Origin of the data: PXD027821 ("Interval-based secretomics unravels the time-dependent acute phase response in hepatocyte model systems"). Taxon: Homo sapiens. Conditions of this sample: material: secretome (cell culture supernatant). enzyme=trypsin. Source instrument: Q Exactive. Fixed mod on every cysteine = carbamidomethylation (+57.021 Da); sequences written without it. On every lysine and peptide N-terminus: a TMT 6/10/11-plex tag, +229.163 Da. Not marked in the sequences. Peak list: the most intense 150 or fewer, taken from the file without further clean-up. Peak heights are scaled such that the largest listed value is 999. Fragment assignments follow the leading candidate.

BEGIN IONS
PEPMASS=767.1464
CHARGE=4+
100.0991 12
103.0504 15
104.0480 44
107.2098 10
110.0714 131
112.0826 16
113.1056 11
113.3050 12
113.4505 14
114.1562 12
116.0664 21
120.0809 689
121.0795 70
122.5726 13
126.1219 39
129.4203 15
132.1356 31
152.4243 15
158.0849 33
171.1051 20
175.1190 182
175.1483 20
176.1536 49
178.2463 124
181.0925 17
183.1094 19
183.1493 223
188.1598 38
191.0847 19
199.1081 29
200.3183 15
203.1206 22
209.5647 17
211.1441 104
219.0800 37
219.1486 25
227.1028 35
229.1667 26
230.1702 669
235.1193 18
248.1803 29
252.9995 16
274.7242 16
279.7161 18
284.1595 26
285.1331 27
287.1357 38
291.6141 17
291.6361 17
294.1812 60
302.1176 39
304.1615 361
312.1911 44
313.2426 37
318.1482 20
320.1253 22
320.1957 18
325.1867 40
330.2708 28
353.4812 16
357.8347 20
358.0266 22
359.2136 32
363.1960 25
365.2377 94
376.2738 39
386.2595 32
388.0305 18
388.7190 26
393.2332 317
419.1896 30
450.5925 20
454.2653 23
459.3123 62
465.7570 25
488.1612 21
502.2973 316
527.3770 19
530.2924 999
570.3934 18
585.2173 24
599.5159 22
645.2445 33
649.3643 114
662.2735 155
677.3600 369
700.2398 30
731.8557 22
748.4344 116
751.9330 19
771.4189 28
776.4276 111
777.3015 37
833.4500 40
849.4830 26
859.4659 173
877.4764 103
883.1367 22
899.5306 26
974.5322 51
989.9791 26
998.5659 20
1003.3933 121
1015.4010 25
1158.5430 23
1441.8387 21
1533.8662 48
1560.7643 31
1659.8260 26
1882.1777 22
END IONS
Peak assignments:
y1 175.1190
y2 304.1615
y3 419.1896
y5 662.2735
y6 777.3015
y8 1003.3933
y11 1560.7643
y12 1659.8260
y15++ 989.9791
b1 393.2332
b2 530.2924
b3 677.3600
b4 776.4276
b4++ 388.7190
b5 877.4764
b6 974.5322
b19+++ 883.1367
y2-NH3 287.1357
y5-NH3 645.2445
b5-H2O 859.4659
a1 365.2377
a2 502.2973
a3 649.3643
a4 748.4344
a5 849.4830
int PL-CO 183.1493
int SM-CO 191.0847
int TP 199.1081
int PL 211.1441
int SM 219.0800
int PE 227.1028
int HF 285.1331
int TPL-H2O 294.1812
int TSM-H2O 302.1176
int TPL 312.1911
int SMV 318.1482
int TSM 320.1253
int TK 459.3123
int EDNE 488.1612
int PEDNE 585.2173
int PEDNED 700.2398
immonium H 110.0714
immonium F 120.0809
cleaved tag 230.1702
reporter ion 126.1219
Shortlist: {"YHFVTPLTSMVVTKPEDNEDER": "99%"}
Elemental formula: C130[13C]8H215N31[15N]2O43S | Explained intensity: 79% | Backbone bonds with an ion: 15 of 21 | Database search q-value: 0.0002 | Precursor neutral mass: 3064.556 Da | Residues the ladder does not order: T8-M10, V12-K14, P15-E16, N18-E19